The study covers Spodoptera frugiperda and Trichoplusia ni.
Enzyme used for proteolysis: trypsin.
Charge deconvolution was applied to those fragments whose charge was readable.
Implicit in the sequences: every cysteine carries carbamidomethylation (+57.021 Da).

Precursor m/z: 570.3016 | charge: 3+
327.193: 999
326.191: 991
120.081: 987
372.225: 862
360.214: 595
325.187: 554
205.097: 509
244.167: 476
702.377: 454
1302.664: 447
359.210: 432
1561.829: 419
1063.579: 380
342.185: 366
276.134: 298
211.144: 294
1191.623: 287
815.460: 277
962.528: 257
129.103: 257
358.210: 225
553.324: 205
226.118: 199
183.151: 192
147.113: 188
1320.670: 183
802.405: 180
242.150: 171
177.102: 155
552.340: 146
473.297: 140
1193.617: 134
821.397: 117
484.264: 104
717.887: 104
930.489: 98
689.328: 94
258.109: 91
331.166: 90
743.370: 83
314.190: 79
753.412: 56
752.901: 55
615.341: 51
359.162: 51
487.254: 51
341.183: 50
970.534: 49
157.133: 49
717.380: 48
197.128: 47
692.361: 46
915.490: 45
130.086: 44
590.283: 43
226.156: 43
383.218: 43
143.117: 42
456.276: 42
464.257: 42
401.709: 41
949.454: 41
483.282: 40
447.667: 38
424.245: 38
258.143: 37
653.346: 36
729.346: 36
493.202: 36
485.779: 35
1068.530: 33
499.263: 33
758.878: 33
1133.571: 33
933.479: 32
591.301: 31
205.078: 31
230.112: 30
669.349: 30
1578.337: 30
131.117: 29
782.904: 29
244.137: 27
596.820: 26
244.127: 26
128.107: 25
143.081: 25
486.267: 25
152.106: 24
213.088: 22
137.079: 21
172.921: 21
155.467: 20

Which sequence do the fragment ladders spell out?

The precursor ion at m/z 570.3016 carries charge 3+, so its neutral mass is 1707.883 Da.

y series (read from the C-terminus; start 19.018, water plus a proton):
y1 147.113: +128.095 = K
y3 372.225: +225.112 = perhaps P + Q (order unknown)
y4 487.254: +115.029 = D
y5 615.341: +128.087 = K
y6 702.377: +87.036 = S
y7 815.460: +113.083 = L/I
y8 962.528: +147.068 = F
y9 1063.579: +101.051 = T
y11 1320.670: +257.091 = perhaps C(+57.02) + P, or E + Q (order unknown)
y ion 1561.829: +241.159 = perhaps L/I + Q (order unknown)
Subtracting the last y ion from MH+: 147.06 = F

Reading the b ions from the N-terminus, with a proton (1.007) as the start:
b2 205.097: +204.090 = perhaps F + G (order unknown)
b3 276.134: +71.037 = A

Joining the ladders at b 205.097 and y 1561.829: 57.03 = G
Joining the ladders at b 276.134 and y 1320.670: 113.09 = L/I

So far the sequence reads FGAL[257.091 Da]TFLSKD[225.112 Da]K, with masses in place of the unread parts. L = Leu or Ile.

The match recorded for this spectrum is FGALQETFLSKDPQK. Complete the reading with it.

257.091 = QE (calculated 257.101)
225.112 = PQ (calculated 225.111)
Whole peptide: calculated 1707.883 Da, measured 1707.883.

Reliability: high
What each peak is:
F immonium	120.081
y1-H2O	129.103
y1-NH3	130.086
y1	147.113
a2	177.102
b2	205.097
int(GAL)	242.150
y4++	244.127
y2-NH3	258.143
b3	276.134
int(KDP)	341.183
y3	372.225
y4	487.254
b5-H2O	499.263
y10++	596.820
y5	615.341
b12++	669.349
y6	702.377
y12++	717.380
b7-H2O	729.346
y13++	752.901
y7	815.460
y8	962.528
y9	1063.579
y11-H2O	1302.664
y11	1320.670
y14	1561.829